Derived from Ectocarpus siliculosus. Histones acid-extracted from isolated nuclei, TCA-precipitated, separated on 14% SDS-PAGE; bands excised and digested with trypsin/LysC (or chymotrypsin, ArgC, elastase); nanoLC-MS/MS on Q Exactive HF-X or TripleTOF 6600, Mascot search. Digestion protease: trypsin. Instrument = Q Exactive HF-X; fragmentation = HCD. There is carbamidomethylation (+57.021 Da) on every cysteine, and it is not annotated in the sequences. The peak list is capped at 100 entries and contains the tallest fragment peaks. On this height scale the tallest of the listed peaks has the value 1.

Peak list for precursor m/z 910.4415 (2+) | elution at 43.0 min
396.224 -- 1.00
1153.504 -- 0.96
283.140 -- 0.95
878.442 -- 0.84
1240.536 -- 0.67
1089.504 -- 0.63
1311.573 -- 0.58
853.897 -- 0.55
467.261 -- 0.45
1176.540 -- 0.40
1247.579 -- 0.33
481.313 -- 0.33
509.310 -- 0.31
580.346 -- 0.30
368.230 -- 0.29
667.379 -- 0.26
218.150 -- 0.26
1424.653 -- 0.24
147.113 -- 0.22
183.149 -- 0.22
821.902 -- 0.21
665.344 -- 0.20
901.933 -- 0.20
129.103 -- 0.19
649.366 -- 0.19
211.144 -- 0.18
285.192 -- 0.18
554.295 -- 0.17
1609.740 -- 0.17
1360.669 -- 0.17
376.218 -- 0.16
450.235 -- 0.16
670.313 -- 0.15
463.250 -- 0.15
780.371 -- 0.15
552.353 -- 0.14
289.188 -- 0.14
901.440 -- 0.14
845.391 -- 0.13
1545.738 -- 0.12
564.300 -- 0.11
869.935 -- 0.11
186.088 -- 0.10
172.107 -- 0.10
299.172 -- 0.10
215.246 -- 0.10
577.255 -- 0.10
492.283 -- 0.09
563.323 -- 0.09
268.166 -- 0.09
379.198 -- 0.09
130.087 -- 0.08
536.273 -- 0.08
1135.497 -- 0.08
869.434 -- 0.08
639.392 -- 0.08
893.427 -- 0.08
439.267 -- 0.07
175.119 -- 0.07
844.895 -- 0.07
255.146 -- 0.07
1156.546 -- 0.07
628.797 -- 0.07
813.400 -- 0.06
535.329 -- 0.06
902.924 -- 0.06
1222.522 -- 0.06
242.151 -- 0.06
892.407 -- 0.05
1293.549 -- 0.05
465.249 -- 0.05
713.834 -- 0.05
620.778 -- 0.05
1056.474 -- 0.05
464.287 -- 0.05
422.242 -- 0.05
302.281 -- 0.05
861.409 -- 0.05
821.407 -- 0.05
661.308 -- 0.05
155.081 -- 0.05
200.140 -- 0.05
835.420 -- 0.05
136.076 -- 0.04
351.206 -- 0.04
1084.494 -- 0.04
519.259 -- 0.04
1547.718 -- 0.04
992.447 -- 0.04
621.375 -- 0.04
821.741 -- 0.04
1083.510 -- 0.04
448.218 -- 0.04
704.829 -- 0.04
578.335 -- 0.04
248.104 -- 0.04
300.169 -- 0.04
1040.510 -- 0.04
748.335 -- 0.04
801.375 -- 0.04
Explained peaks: y1-H2O 129.103, y1-NH3 130.087, y1 147.113, PG internal 155.081, a2 183.149, GQ internal 186.088, y2-H2O 200.140, b2 211.144, y2 218.150, QL internal 242.151, b3 268.166, PGQ internal 283.140, y3 289.188, GQL internal 299.172, a4 368.230, y4 376.218, b4-NH3 379.198, b4 396.224, y5 463.250, PGQLA internal 467.261, a5 481.313, b5-NH3 492.283, b5 509.310, a6 552.353, PGQLAS internal 554.295, b6-NH3 563.323, y6 564.300, y11(2+) 577.255, b6 580.346, y12(2+) 620.778, b7-H2O 649.366, y7 665.344, b7 667.379, y8 780.371, y17-CH4SO(2+) 821.902, y17-H2O(2+) 844.895, y17-NH3(2+) 845.391, y17(2+) 853.897, prec-CH4SO(2+) 878.442, prec-H2O(2+) 901.440, prec-NH3(2+) 901.933, y10-CH4SO 992.447, b10 1040.510, y11-CH4SO 1089.504, y11-H2O 1135.497, y11 1153.504, y12-CH4SO 1176.540, y12-H2O 1222.522, y12 1240.536, y13-CH4SO 1247.579, y13-H2O 1293.549, y13 1311.573, y14 1424.653, y16-CH4SO 1545.738, y16 1609.740
Assignment: LPGQLASPM[+15.9949]EDTTSSAAK (near certain)
Modifications: oxidation on M9 | Formula: C75H126N20O30S | Monoisotopic mass: 1818.8669 Da | Precursor error: +0.8 ppm | Explained intensity: 83% | Bonds covered: 15 of 17 | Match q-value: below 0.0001 | Source protein: peptidylprolyl isomerase (Esi_0091_0062, D7G8Q7) | Position in protein: 291-308 | Organism: Ectocarpus siliculosus | Measured neutral mass: 1818.868 Da | Stretches of unproven order: P8-E10